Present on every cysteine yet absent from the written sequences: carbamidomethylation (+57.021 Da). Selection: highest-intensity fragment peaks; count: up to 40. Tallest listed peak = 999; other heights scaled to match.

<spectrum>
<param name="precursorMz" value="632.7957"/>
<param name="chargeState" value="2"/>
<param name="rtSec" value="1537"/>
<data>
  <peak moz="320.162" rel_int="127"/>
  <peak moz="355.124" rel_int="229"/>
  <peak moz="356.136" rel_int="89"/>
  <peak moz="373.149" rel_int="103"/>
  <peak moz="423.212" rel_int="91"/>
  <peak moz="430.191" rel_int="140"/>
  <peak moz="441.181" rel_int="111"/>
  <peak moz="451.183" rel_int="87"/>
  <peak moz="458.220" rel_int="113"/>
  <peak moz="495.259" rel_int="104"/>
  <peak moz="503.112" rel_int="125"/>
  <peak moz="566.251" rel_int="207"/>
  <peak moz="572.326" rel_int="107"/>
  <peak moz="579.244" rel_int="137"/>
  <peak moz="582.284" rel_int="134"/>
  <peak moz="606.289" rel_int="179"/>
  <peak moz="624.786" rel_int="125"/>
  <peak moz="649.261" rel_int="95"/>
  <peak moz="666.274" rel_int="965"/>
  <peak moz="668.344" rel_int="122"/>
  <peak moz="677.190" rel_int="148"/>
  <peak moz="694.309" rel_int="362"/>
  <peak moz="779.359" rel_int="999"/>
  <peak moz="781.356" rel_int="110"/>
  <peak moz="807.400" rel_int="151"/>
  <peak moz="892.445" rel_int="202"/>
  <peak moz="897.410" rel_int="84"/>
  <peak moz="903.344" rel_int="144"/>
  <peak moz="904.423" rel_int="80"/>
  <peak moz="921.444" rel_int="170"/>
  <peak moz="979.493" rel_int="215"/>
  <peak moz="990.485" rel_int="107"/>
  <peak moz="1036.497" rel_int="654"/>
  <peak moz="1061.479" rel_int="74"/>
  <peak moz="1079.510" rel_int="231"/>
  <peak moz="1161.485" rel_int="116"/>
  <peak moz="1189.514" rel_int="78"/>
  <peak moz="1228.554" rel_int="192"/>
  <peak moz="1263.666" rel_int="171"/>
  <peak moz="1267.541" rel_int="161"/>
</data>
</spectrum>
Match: NNGSLISMEN[+0.9840]GK
Assignment confidence: probable
Chemical formula: C50H85N15O21S; Calculated mass: 1263.5765 Da; Error: +0.3 ppm; Source protein: Large ribosomal subunit assembly factor BipA (bipA, A0A1M5JGF5); Position in protein: 480-491; Measured neutral mass: 1263.577 Da; Residues whose order the peaks leave open: G3-S4, M8-K12
Identified fragments: y7 = 779.36; y6 = 666.27; y10 = 1036.50; y8 = 892.45; y4-H2O = 430.19; y5 = 579.24; b6-NH3 = 582.28; b4 = 373.15

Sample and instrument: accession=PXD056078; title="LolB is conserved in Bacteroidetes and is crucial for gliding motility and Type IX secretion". The sample originates from Flavobacterium johnsoniae. The protein sample was treated with trypsin for digestion. Source instrument: timsTOF Pro.